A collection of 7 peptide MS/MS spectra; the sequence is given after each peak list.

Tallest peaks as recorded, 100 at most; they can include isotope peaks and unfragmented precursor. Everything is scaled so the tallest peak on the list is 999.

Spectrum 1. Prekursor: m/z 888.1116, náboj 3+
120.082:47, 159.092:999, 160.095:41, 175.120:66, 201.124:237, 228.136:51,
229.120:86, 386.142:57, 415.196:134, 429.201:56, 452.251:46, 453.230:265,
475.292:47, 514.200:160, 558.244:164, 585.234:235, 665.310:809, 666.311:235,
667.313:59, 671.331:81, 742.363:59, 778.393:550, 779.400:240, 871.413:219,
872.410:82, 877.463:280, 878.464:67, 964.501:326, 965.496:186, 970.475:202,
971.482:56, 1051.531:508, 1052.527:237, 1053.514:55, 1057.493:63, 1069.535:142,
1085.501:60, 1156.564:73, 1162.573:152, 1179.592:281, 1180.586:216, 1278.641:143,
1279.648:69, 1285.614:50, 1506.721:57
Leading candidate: DIWPTTEEIAEVVQSSVLPDMFR
Estimated confidence: very strong, 99%
Annotated peaks: 120.082 [imm F] | 159.092 [imm W] | 160.095 [imm W iso1] | 175.120 [y_1] | 201.124 [a_2] | 228.136 [VQ internal] | 229.120 [b_2] | 415.196 [b_3] | 429.201 [PTTE internal] | 453.230 [y_3] | 558.244 [PTTEE internal] | 665.310 [y_5] | 666.311 [y_5 iso1] | 667.313 [y_5 iso2] | 671.331 [PTTEEI internal] | 778.393 [y_6] | 779.400 [y_6 iso1] | 877.463 [y_7] | 878.464 [y_7 iso1] | 964.501 [y_8] | 965.496 [y_8 iso1] | 1051.531 [y_9] | 1052.527 [y_9 iso1] | 1085.501 [b_9] | 1156.564 [b_10] | 1162.573 [y_10-17] | 1179.592 [y_10] | 1180.586 [y_10 iso1] | 1278.641 [y_11] | 1279.648 [y_11 iso1] | 1285.614 [b_11]

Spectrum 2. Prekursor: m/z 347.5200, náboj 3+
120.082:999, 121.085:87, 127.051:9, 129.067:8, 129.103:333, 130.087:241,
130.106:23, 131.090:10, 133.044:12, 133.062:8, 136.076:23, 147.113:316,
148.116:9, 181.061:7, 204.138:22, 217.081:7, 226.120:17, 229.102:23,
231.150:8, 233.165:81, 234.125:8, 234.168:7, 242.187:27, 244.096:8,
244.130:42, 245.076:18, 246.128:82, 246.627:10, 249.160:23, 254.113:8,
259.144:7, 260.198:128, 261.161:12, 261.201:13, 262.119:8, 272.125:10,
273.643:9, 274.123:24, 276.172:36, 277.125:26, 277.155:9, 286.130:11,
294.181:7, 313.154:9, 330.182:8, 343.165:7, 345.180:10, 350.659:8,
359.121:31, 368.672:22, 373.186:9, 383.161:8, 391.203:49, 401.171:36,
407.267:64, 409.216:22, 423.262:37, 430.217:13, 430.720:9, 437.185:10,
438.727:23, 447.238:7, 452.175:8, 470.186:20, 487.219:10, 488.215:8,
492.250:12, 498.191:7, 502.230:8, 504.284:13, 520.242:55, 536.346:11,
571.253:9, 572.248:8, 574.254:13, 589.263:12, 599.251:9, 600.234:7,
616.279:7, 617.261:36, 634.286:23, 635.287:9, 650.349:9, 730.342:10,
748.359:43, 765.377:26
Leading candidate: FKDENFIK
Estimated confidence: very strong, 99%
Annotated peaks: 120.082 [imm F] | 121.085 [imm F iso1] | 129.103 [y_1-18] | 130.087 [y_1-17] | 130.106 [y_1-18 iso1] | 131.090 [y_1-17 iso1] | 147.113 [y_1] | 148.116 [y_1 iso1] | 204.138 [y_3(2+)] | 217.081 [DE-28 internal] | 234.125 [NF-28 internal] | 242.187 [y_2-18] | 244.096 [EN internal] | 244.130 [KD internal] | 245.076 [DE internal] | 259.144 [b_2-17] | 260.198 [y_2] | 261.161 [y_4(2+)] | 261.201 [y_2 iso1] | 262.119 [NF internal] | 276.172 [b_2] | 359.121 [DEN internal] | 373.186 [b_3-18] | 391.203 [b_3] | 407.267 [y_3] | 438.727 [y_7-17(2+)] | 447.238 [y_7(2+)] | 487.219 [KDEN internal] | 492.250 [a_4] | 502.230 [b_4-18] | 504.284 [y_4-17] | 520.242 [b_4] | 616.279 [b_5-18] | 617.261 [b_5-17] | 634.286 [b_5] | 635.287 [b_5 iso1] | 650.349 [y_5] | 748.359 [y_6-17] | 765.377 [y_6]

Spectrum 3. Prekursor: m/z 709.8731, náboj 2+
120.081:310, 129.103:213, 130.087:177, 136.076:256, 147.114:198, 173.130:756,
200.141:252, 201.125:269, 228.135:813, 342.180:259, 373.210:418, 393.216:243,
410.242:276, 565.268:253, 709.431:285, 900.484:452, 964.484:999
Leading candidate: GGLNITGQLGDVM[Oxidation]K
Estimated confidence: strong, 90%
Annotated peaks: 129.103 [y_1-18] | 130.087 [y_1-17] | 147.114 [y_1] | 200.141 [a_3] | 228.135 [b_3] | 342.180 [b_4] | 393.216 [y_3] | 565.268 [y_5] | 900.484 [y_9-64] | 964.484 [y_9]

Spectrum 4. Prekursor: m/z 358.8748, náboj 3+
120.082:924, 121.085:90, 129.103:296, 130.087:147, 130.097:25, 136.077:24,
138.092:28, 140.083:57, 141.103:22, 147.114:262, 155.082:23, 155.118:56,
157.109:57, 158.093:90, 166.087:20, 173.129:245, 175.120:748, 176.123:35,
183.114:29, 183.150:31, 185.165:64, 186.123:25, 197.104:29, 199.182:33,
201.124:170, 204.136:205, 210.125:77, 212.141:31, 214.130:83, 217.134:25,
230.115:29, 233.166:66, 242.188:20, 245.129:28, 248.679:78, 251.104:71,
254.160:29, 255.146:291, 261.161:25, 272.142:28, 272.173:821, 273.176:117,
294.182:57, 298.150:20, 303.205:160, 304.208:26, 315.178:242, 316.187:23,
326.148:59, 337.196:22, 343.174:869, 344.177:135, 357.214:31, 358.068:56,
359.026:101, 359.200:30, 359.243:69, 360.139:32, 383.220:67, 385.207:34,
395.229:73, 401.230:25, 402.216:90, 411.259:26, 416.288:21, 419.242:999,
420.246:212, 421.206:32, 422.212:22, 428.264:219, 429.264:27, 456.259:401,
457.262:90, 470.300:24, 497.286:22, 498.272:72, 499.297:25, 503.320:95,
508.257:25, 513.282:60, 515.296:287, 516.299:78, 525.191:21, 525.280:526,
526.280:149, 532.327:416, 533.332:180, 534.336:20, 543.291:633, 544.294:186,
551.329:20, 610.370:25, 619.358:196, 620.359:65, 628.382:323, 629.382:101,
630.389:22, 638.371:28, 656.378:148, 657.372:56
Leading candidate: RGELSIFPR
Estimated confidence: very strong, 99%
Annotated peaks: 120.082 [imm F] | 121.085 [imm F iso1] | 157.109 [y_1-18] | 158.093 [y_1-17] | 173.129 [LS-28 internal] | 175.120 [y_1] | 176.123 [y_1 iso1] | 183.114 [LS-18 internal] | 197.104 [b_2-17] | 201.124 [LS internal] | 210.125 [y_3(2+)] | 214.130 [b_2] | 217.134 [FP-28 internal] | 233.166 [IF-28 internal] | 245.129 [FP internal] | 254.160 [y_2-18] | 255.146 [y_2-17] | 261.161 [IF internal] | 272.173 [y_2] | 273.176 [y_2 iso1] | 315.178 [a_3] | 326.148 [b_3-17] | 343.174 [b_3] | 344.177 [b_3 iso1] | 401.230 [y_3-18] | 402.216 [y_3-17] | 419.242 [y_3] | 420.246 [y_3 iso1] | 428.264 [a_4] | 429.264 [a_4 iso1] | 456.259 [b_4] | 457.262 [b_4 iso1] | 515.296 [y_4-17] | 516.299 [y_4-17 iso1] | 525.280 [b_5-18] | 526.280 [b_5-18 iso1] | 532.327 [y_4] | 533.332 [y_4 iso1] | 534.336 [y_4 iso2] | 543.291 [b_5] | 544.294 [b_5 iso1] | 619.358 [y_5] | 620.359 [y_5 iso1] | 628.382 [a_6] | 629.382 [a_6 iso1] | 630.389 [a_6 iso2] | 638.371 [b_6-18] | 656.378 [b_6]

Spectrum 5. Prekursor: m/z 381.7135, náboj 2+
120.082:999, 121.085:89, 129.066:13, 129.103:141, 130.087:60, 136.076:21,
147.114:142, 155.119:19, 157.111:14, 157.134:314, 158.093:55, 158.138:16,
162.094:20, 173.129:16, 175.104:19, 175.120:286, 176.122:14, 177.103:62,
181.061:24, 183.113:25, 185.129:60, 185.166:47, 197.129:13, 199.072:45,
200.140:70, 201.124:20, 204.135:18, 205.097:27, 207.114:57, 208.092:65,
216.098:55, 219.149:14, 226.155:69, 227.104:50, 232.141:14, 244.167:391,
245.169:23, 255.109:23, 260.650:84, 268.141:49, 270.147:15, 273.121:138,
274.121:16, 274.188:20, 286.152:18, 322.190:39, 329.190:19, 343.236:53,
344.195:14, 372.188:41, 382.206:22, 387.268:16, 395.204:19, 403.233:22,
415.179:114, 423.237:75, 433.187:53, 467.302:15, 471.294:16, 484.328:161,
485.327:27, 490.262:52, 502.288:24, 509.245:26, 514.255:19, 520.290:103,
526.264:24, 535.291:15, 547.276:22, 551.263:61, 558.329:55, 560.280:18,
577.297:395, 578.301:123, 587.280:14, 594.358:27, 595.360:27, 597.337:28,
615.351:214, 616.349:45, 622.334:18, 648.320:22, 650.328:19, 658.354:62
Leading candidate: FGSQVPK
Estimated confidence: very strong, 99%
Annotated peaks: 120.082 [imm F] | 121.085 [imm F iso1] | 129.103 [y_1-18] | 130.087 [y_1-17] | 147.114 [y_1] | 177.103 [a_2] | 205.097 [b_2] | 226.155 [y_2-18] | 244.167 [y_2] | 245.169 [y_2 iso1] | 255.109 [GSQ-18 internal] | 273.121 [GSQ internal] | 274.121 [b_3-18] | 343.236 [y_3] | 372.188 [GSQV internal] | 471.294 [y_4] | 558.329 [y_5] | 597.337 [y_6-18] | 615.351 [y_6] | 616.349 [y_6 iso1]

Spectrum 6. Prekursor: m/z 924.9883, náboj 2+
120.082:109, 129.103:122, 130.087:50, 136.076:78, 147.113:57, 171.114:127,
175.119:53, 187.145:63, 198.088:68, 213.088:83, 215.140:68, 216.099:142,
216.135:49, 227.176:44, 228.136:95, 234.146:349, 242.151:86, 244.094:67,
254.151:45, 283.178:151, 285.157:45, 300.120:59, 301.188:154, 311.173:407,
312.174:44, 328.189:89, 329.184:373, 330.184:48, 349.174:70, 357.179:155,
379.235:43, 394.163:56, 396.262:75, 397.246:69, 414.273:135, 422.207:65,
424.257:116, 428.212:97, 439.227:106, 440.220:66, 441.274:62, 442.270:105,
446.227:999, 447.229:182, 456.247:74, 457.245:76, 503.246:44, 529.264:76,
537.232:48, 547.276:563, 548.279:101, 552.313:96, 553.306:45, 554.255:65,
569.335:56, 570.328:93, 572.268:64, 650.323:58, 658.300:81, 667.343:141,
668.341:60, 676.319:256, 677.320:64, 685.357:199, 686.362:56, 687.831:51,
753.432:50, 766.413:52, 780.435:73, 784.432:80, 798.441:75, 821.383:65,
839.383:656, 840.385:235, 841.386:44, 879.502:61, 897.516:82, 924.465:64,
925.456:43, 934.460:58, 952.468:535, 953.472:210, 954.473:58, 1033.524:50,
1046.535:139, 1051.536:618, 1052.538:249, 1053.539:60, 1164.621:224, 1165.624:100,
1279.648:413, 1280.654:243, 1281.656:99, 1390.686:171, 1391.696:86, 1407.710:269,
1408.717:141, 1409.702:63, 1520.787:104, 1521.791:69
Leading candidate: IGGTLQDIVIYETPDSK
Estimated confidence: very strong, 99%
Annotated peaks: 129.103 [y_1-18] | 130.087 [y_1-17] | 136.076 [imm Y] | 147.113 [y_1] | 171.114 [b_2] | 187.145 [TL-28 internal] | 198.088 [GGT-18 internal] | 213.088 [PD internal] | 215.140 [TL internal] | 216.099 [GGT internal] | 216.135 [y_2-18] | 228.136 [b_3] | 234.146 [y_2] | 242.151 [LQ internal] | 244.094 [QD internal] | 300.120 [PDS internal] | 301.188 [a_4] | 311.173 [b_4-18] | 312.174 [b_4-18 iso1] | 328.189 [DIV internal] | 329.184 [b_4] | 330.184 [b_4 iso1] | 349.174 [y_3] | 357.179 [LQD internal] | 394.163 [YET internal] | 414.273 [a_5] | 424.257 [b_5-18] | 428.212 [y_4-18] | 441.274 [DIVI internal] | 442.270 [b_5] | 446.227 [y_4] | 447.229 [y_4 iso1] | 456.247 [QDIV internal] | 529.264 [y_5-18] | 547.276 [y_5] | 548.279 [y_5 iso1] | 552.313 [b_6-18] | 553.306 [b_6-17] | 570.328 [b_6] | 667.343 [b_7-18] | 668.341 [b_7-18 iso1] | 676.319 [y_6] | 677.320 [y_6 iso1] | 685.357 [b_7] | 686.362 [b_7 iso1] | 780.435 [b_8-18] | 798.441 [b_8] | 839.383 [y_7] | 840.385 [y_7 iso1] | 841.386 [y_7 iso2] | 879.502 [b_9-18] | 897.516 [b_9] | 934.460 [y_8-18] | 952.468 [y_8] | 953.472 [y_8 iso1] | 954.473 [y_8 iso2] | 1033.524 [y_9-18] | 1051.536 [y_9] | 1052.538 [y_9 iso1] | 1053.539 [y_9 iso2] | 1164.621 [y_10] | 1165.624 [y_10 iso1] | 1279.648 [y_11] | 1280.654 [y_11 iso1] | 1281.656 [y_11 iso2] | 1390.686 [y_12-17] | 1391.696 [y_12-17 iso1] | 1407.710 [y_12] | 1408.717 [y_12 iso1] | 1520.787 [y_13] | 1521.791 [y_13 iso1]

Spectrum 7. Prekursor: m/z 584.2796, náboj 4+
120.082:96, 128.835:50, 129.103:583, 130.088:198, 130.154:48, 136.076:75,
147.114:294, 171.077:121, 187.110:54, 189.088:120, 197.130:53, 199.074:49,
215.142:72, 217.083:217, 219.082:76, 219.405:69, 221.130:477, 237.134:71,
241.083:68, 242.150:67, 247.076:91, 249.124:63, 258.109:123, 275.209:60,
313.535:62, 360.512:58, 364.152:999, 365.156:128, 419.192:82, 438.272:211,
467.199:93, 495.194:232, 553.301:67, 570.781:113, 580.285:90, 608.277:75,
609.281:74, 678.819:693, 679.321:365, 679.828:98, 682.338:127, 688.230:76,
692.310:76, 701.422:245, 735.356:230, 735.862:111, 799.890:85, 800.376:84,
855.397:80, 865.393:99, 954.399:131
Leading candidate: TFDMIQEISESENKEDYKK
Estimated confidence: very strong, 99%
Annotated peaks: 120.082 [imm F] | 129.103 [y_1-18] | 130.088 [y_1-17] | 136.076 [imm Y] | 147.114 [y_1] | 189.088 [SE-28 internal] | 199.074 [SE-18 internal] | 217.083 [SE internal] | 219.082 [DM-28 internal] | 221.130 [a_2] | 242.150 [IQ internal] | 247.076 [DM internal] | 249.124 [b_2] | 258.109 [QE internal] | 275.209 [y_2] | 364.152 [b_3] | 365.156 [b_3 iso1] | 438.272 [y_3] | 467.199 [a_4] | 495.194 [b_4] | 553.301 [y_4] | 570.781 [y_9(2+)] | 580.285 [a_5] | 608.277 [b_5] | 678.819 [y_11(2+)] | 679.321 [y_11(2+) iso1] | 679.828 [y_11(2+) iso2] | 682.338 [y_5] | 735.356 [y_12(2+)] | 735.862 [y_12(2+) iso1] | 799.890 [y_13(2+)] | 855.397 [y_14-17(2+)]

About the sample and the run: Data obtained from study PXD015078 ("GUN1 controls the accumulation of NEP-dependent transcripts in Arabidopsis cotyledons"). Sample origin: Arabidopsis thaliana. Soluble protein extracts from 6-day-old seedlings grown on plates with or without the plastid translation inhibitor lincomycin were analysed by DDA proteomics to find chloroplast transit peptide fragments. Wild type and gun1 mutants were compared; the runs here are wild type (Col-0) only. Protein digestion was performed with trypsin. Instrument for these spectra: Q Exactive.